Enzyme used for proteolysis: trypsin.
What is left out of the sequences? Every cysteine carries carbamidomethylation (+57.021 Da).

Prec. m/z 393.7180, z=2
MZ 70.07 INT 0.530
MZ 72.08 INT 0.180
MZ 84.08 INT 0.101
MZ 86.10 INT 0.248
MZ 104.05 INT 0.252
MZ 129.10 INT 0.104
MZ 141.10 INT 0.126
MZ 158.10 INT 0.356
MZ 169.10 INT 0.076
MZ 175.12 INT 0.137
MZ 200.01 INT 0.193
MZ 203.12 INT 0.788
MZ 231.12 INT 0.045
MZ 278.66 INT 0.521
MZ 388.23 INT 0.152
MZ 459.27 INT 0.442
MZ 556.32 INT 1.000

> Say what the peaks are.
175.12 y1 +R | 388.23 y3 +NV | 459.27 y4 +A | 556.32 y5 +P | 278.66 y5^2+ | 231.12 b2 +MV | 203.12 a2 | 141.10 int PA-CO | 169.10 int PA | 70.07 imm. P | 72.08 imm. V | 104.05 imm. M

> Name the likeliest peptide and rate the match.
MVPANVR (95%)